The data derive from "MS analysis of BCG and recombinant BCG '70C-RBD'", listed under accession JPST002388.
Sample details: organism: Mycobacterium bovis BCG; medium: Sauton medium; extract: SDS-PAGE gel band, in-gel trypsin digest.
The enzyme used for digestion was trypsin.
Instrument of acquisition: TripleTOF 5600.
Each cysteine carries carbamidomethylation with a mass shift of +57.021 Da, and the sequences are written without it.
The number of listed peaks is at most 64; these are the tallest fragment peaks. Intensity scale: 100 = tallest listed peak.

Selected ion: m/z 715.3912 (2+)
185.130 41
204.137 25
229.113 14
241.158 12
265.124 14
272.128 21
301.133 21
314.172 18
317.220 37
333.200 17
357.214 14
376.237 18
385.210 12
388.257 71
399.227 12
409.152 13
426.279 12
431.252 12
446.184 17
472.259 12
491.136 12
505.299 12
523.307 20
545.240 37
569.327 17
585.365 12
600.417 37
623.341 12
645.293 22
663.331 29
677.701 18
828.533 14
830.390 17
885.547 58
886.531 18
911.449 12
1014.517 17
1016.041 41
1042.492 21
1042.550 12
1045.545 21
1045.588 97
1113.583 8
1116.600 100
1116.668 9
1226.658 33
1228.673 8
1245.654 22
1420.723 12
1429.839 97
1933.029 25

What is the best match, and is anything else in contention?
{"LAEACGLDLVALGK": "99%"}

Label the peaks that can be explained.
  204.14 y2
  317.22 y3
  388.26 y4
  600.42 y6
  828.53 y8
  885.55 y9
  1045.59 y10
  1116.60 y11
  1245.65 y12
  623.34 y12++
  185.13 b2
  314.17 b3
  385.21 b4
  545.24 b5
  830.39 b8
  1042.55 b10
  1113.58 b11
  1226.66 b12
  357.21 a4
  272.13 internal AEA
  399.23 internal GLDL

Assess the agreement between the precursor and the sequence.
m/z calculated: 715.3896. Resulting error: +2.2 ppm.